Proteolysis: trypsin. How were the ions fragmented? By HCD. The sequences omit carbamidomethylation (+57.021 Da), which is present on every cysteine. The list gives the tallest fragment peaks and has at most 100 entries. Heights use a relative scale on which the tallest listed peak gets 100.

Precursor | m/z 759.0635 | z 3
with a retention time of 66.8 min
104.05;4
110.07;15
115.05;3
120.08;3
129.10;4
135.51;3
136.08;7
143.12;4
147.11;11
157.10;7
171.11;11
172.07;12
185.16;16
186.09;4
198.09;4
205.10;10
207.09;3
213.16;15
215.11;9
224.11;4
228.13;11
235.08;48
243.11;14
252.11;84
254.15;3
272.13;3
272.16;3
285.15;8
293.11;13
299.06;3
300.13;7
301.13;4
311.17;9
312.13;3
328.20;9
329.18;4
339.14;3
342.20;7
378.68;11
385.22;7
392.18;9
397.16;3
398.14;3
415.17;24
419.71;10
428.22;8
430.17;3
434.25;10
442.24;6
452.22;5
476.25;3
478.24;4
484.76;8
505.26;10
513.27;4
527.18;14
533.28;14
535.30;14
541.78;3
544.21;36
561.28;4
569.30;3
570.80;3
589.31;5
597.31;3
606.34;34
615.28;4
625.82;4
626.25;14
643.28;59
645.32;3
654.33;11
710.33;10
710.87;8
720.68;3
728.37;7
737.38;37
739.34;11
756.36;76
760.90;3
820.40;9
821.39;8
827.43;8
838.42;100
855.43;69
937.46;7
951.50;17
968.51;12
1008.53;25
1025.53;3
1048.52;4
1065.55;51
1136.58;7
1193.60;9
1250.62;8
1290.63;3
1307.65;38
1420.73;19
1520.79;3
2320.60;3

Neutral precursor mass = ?
Taking the proton mass 1.00728 off the m/z and then multiplying by 3 gives 2274.169 Da.

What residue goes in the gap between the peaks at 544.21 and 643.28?
For a gap of 99.07, the match is valine (V), with residue mass 99.07.

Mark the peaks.
104.05 -> M immonium; 110.07 -> H immonium; 115.05 -> int(GG); 129.10 -> y1-H2O; 136.08 -> Y immonium; 143.12 -> int(LG-CO); 147.11 -> y1; 171.11 -> int(LG); 172.07 -> int(GGG); 185.16 -> int(VL-CO); 186.09 -> int(GGA); 213.16 -> int(VL); 224.11 -> a2; 228.13 -> int(LGG); 235.08 -> b2-NH3; 243.11 -> int(GGGA); 252.11 -> b2; 254.15 -> int(GIT-H2O); 272.16 -> int(GIT); 285.15 -> int(LGGG); 293.11 -> int(YE); 301.13 -> int(HY); 329.18 -> int(GGIT); 342.20 -> int(EVL); 378.68 -> b6²⁺; 392.18 -> int(YEV); 397.16 -> b3-H2O; 398.14 -> b3-NH3; 415.17 -> b3; 419.71 -> y7²⁺; 428.22 -> b7²⁺; 430.17 -> int(HYE); 434.25 -> y3; 476.25 -> y8²⁺; 484.76 -> b8²⁺; 505.26 -> int(YEVL); 513.27 -> b9²⁺; 527.18 -> b4-NH3; 533.28 -> y10²⁺; 535.30 -> y4; 541.78 -> b10²⁺; 544.21 -> b4; 589.31 -> y5-NH3; 597.31 -> y12²⁺; 606.34 -> y5; 615.28 -> a5; 625.82 -> y13²⁺; 626.25 -> b5-NH3; 643.28 -> b5; 645.32 -> y14-H2O²⁺; 654.33 -> y14²⁺; 710.87 -> y15²⁺; 728.37 -> a6; 737.38 -> y6; 739.34 -> b6-NH3; 756.36 -> b6; 820.40 -> y7-H2O; 821.39 -> y7-NH3; 827.43 -> a7; 838.42 -> y7; 855.43 -> b7; 951.50 -> y8; 968.51 -> b8; 1008.53 -> y9; 1025.53 -> b9; 1048.52 -> y10-NH3; 1065.55 -> y10; 1136.58 -> y11; 1193.60 -> y12; 1250.62 -> y13; 1290.63 -> y14-NH3; 1307.65 -> y14; 1420.73 -> y15

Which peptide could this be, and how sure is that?
NHYEVLVLGGGAGGITMATRMK - 0.99

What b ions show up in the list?
b2, b3, b4, b5, b6, b7, b8, b9 and b10.